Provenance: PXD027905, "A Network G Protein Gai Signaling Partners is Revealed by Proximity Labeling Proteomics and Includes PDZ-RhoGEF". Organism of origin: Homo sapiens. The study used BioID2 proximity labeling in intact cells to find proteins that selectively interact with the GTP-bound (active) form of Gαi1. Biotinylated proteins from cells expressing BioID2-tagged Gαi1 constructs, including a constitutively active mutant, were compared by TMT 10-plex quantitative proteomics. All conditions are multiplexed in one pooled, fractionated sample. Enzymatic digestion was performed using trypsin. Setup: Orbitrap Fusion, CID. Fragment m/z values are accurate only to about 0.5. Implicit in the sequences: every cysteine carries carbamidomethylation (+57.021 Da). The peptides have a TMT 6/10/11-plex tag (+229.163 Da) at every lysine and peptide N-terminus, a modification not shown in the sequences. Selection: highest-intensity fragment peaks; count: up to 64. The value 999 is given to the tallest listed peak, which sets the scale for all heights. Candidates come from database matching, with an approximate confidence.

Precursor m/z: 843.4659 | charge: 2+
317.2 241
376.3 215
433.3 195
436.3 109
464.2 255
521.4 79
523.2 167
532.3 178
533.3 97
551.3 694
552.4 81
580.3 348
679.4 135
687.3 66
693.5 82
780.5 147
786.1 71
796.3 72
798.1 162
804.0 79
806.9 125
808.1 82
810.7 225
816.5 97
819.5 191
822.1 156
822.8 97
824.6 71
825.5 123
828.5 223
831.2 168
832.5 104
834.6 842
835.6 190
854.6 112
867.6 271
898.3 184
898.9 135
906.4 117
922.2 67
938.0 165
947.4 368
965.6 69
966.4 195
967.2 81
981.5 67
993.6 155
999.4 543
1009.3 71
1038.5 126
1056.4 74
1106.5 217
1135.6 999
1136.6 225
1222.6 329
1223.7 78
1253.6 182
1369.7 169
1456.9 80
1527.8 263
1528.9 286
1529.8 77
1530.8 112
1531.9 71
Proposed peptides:
1. SFSPGNSSLFGK | 99%
Matched intensity: 54% | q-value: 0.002 | From protein: Nuclear pore complex protein Nup50 (NUP50, Q9UKX7) | Organism: Homo sapiens | Neutral mass: 1684.917 Da
Interpreted peaks: b(1) (317.2), y(1) (376.3), y(2) (433.3), a(2) (436.3), b(2) (464.2), a(3) (523.2), b(3) (551.3), b(3) M+1 (552.4), y(3) (580.3), b(5)-H2O (687.3), y(4) (693.5), y(5) (780.5), b(6) (819.5), parent-H2O(2+) (834.6), y(6) (867.6), b(7) (906.4), a(8) (965.6), y(7) (981.5), y(8) (1038.5), b(9) (1106.5), y(9) (1135.6), y(9) M+1 (1136.6), y(10) (1222.6), y(10) M+1 (1223.7), b(10) (1253.6), y(11) (1369.7)